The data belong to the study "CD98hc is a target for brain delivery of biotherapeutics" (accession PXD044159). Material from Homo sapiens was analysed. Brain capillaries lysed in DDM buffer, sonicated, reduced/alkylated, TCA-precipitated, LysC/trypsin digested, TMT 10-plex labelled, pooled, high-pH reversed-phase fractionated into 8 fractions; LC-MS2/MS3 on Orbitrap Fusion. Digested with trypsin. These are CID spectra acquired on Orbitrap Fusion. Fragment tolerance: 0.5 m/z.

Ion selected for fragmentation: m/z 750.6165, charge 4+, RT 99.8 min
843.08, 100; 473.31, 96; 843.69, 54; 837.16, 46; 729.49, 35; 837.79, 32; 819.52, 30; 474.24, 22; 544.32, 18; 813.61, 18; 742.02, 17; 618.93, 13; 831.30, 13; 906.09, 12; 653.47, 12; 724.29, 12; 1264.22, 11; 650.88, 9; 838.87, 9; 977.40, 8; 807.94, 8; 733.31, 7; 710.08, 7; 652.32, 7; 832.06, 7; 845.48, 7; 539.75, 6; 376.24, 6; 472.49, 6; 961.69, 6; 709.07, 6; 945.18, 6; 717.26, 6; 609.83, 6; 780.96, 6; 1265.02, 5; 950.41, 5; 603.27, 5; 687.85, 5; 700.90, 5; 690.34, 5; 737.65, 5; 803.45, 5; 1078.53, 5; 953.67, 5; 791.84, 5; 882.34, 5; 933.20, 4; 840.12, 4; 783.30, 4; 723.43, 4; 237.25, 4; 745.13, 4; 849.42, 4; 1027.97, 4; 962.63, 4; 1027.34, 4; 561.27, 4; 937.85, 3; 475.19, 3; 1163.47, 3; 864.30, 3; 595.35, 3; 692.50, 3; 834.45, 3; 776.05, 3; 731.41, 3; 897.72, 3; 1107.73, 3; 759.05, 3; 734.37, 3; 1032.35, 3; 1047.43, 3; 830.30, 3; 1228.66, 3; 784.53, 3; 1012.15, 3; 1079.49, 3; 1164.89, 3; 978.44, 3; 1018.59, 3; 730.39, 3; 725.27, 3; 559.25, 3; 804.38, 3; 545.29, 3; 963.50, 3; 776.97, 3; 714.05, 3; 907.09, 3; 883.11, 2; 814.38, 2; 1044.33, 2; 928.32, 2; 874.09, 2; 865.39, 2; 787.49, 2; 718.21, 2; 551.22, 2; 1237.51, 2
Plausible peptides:
- (+229.16)-TGYTPDITGTSC(+57.02)VDLNEC(+57.02)NQAPK(+229.16) 0.99
PTMs: a TMT 6/10/11-plex tag on the N-terminus, carbamidomethylation on C12, carbamidomethylation on C18 and a TMT 6/10/11-plex tag on K23; Monoisotopic mass: 2998.4418 Da; Precursor error: -1.6 ppm; Bonds covered: 11 of 22; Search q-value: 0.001; Source protein: Fibrillin-1 (FBN1, P35555); Location: 2431-2453; Taxon: Homo sapiens; Precursor neutral mass: 2998.437 Da; Stretches of unproven order: T1-Y3, P5-D6, G9-T10, S11-C12, V13-L15, N16-Q20
Peak assignments:
376.24  y1
473.31  y2
474.24  y2 iso1
544.32  y3
545.29  y3 iso1
551.22  b3
618.93  b10^2
652.32  b4
653.47  b11-18^2
742.02  b12^2
864.30  b6
865.39  b6 iso1
906.09  b15^2
977.40  b7
978.44  b7 iso1
1078.53  b8
1079.49  b8 iso1
1264.22  b21^2